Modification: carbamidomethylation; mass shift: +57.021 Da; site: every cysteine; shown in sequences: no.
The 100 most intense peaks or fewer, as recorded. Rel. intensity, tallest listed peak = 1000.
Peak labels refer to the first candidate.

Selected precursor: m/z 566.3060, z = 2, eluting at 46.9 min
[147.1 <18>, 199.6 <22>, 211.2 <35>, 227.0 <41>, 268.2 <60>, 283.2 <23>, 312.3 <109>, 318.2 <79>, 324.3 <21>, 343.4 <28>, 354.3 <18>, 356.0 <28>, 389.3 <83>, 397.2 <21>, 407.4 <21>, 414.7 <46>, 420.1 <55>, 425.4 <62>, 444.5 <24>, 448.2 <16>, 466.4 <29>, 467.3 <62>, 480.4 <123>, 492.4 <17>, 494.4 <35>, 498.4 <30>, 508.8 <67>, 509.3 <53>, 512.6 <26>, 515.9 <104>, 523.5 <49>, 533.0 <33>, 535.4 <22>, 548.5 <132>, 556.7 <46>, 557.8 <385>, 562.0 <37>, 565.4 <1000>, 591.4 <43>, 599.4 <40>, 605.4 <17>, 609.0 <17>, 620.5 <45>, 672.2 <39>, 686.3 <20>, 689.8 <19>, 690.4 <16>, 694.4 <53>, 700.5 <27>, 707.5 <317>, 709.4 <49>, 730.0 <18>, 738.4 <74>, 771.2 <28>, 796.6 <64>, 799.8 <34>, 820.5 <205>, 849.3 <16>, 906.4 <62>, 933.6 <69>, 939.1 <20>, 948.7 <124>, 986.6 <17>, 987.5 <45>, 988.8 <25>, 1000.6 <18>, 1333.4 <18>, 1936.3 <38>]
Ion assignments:
ion	m/z
y1	147.1
y3	318.2
y4	389.3
y6	620.5
y7	707.5
y7++	354.3
y8	820.5
y9	933.6
y9++	467.3
y10++	515.9
b3	312.3
b4	425.4
y7-NH3	690.4
b4-H2O	407.4
b5-H2O	494.4
b8-H2O	796.6
a4	397.2
First choice: TPIISCAAGNK [firm, 99%]
PTMs: only the fixed ones
Calculated mass: 1130.5754 Da
Precursor mass error: +19.5 ppm
Share of listed intensity explained: 29%
Backbone bonds with an ion: 8 of 10
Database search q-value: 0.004
From protein: Leucine-binding domain-containing protein (dnl_27490, A0A975GGK8)
Protein positions: 122-132
Observed mass: 1130.597 Da
Order not fixed by the main ion series: C6-A7, G9-N10

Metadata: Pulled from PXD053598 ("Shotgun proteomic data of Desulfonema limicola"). In terms of species, the sample is from Desulfonema limicola str. Jadebusen. Cell pellets lysed in urea/thiourea buffer, reduced, alkylated, trypsin in-solution digest; 1 µg peptides on nanoRSLC trap plus 25 cm C18 column, 240-min gradient, captive spray ESI positive, amaZon speed ETD ion trap, top-20 MS/MS. Experimental condition: strain: Jadebusen; material: cells; extract: whole-cell urea/thiourea lysate, tryptic in-solution digest (shotgun). The protease used was trypsin. The mass spectrometer used for acquisition was Bruker Daltonics amaZon series. Expect fragment mass errors of up to 0.5 m/z.